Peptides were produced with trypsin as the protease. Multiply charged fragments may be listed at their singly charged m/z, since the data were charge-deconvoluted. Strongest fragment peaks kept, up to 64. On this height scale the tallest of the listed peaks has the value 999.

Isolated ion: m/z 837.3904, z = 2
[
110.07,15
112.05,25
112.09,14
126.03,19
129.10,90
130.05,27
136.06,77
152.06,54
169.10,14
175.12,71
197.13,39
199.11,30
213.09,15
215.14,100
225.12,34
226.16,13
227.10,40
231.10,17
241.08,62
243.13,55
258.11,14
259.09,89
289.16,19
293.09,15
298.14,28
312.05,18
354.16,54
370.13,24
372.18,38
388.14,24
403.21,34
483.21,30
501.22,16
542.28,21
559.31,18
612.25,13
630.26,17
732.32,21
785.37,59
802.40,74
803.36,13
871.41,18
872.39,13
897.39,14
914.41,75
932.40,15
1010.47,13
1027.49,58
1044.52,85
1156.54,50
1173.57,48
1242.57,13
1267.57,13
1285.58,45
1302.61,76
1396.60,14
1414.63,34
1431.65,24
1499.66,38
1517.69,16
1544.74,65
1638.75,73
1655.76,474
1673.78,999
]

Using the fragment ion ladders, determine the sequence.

For precursor m/z 837.3904 and charge 2+: neutral mass 1672.766 Da.

y ladder from the C-terminus, baseline water + proton = 19.018:
y1 175.12: +156.10 = R
y2 289.16: +114.04 = N
y3 403.21: +114.05 = N
y4 559.31: +156.10 = R
y6 802.40: +243.09 = a gap that may be D + Q, or E + N, or G + W (this step gives no order)
y8 1044.52: +242.12 = a gap that may be E + L/I, or K + N, or N + Q (this step gives no order)
y9 1173.57: +129.05 = E
y10 1302.61: +129.04 = E
y11 1431.65: +129.04 = E
y12 1544.74: +113.09 = L/I
What is left from the last y ion to MH+: 129.03 = E

b ions read from the N-terminal end; the starting point is a proton (1.007):
b2 243.13: +242.12 = a gap that may be E + L/I, or K + N (this step gives no order)
b3 372.18: +129.05 = E
b4 501.22: +129.04 = E
b5 630.26: +129.04 = E
b7 872.39: +242.13 = a gap that may be E + L/I, or K + N (this step gives no order)
b ion 1499.66: +627.27 = a gap, not read here
Remainder from the last b ion to MH+ minus water: 156.10 = R

Combined: ELEEE<242.13><243.09>RNNR. These steps give only the mass of each gap. L = Leu or Ile.

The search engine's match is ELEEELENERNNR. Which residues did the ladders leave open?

242.13: LE, 242.127 by calculation
243.09: NE, 243.086 by calculation
Total: 1672.765 Da calculated, 1672.766 Da from the precursor.

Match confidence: almost certain
Peak assignments: {"175.12": "y1+ +R", "289.16": "y2+ +N", "403.21": "y3+ +N", "559.31": "y4+ +R", "802.40": "y6+ +NE", "1044.52": "y8+ +LE", "1173.57": "y9+ +E", "1302.61": "y10+ +E", "1431.65": "y11+ +E", "1544.74": "y12+ +L", "243.13": "b2+ +EL", "372.18": "b3+ +E", "501.22": "b4+ +E", "630.26": "b5+ +E", "872.39": "b7+ +LE", "1499.66": "b12+", "542.28": "y4-NH3+", "785.37": "y6-NH3+", "914.41": "y7-NH3+", "1027.49": "y8-NH3+", "1156.54": "y9-NH3+", "1285.58": "y10-NH3+", "1414.63": "y11-NH3+", "225.12": "b2-H2O+", "354.16": "b3-H2O+", "483.21": "b4-H2O+", "612.25": "b5-H2O+", "215.14": "a2+", "1673.78": "parent+", "370.13": "EEE-H2O internal", "388.14": "EEE internal", "112.09": "immonium R-NH3"}